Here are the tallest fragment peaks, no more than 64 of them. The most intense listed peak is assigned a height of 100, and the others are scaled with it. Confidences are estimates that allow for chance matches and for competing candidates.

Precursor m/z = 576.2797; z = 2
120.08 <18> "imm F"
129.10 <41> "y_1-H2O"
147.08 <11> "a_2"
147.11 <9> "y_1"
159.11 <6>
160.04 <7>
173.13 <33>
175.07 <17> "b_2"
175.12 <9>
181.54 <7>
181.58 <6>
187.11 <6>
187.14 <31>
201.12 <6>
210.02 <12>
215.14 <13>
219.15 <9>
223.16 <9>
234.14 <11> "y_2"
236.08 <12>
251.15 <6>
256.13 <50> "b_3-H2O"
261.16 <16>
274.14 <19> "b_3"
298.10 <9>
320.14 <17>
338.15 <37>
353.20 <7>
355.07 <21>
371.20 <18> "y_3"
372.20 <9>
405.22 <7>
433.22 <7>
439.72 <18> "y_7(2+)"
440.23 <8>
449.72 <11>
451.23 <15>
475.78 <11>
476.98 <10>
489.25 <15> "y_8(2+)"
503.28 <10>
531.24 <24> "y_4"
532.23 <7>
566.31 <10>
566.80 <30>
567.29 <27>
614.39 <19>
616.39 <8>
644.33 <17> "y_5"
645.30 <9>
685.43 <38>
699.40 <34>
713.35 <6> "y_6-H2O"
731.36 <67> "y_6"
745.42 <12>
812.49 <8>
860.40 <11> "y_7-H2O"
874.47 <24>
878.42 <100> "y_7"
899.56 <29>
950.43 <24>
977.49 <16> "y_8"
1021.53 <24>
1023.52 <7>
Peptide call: SSVFSIC(+57.02)HSK (secure, 99%)
Mods: carbamidomethylation on C7 | Matched intensity: 41% | Bond coverage: 8 of 9 | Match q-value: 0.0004 | From protein: Mucin-2 (MUC2, Q02817) | Protein's organism: Homo sapiens | Precursor neutral mass: 1150.545 Da

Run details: The sample material stems from Homo sapiens. The proteins were cleaved with trypsin. The peptide ions were fragmented by HCD; the mass spectrometer was Orbitrap Eclipse.